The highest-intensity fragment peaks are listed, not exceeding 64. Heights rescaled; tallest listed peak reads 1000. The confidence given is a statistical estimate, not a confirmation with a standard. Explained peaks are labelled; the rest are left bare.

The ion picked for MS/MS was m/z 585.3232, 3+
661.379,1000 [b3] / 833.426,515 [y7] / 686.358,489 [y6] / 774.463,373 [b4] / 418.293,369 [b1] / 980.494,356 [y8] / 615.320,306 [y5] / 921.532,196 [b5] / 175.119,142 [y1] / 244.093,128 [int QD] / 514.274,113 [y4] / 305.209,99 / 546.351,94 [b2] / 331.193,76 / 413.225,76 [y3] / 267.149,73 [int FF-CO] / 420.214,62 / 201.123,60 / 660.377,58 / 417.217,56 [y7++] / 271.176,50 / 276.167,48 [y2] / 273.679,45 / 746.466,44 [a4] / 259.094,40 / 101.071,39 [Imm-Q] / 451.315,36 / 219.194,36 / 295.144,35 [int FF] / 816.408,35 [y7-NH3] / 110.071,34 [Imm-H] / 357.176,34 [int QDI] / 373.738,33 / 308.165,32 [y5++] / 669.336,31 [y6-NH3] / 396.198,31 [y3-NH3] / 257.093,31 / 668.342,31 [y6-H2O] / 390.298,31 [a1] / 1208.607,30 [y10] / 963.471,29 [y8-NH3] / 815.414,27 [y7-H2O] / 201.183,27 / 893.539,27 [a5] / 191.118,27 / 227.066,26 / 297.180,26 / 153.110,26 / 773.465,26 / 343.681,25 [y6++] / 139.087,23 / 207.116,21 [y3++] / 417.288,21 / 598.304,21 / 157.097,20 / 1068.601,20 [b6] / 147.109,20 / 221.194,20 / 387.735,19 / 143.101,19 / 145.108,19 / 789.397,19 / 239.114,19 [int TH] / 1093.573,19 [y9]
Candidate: (itraq8)-IQDIFFATTHTR - 99%
Formula: C73[13C]7H124N21[15N]O22
Monoisotopic mass: 1752.9466 Da
Matched intensity: 83%
Backbone bonds with an ion: 11 of 11
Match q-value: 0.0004
Species: Phaeodactylum tricornutum
Precursor neutral mass: 1752.948 Da
Residues the ladder does not order: none

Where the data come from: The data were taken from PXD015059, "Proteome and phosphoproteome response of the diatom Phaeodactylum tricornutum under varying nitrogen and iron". The sample is from Phaeodactylum tricornutum. Conditions of this sample: material: cells. The sample was digested using trypsin. Instrument | LTQ Orbitrap Velos.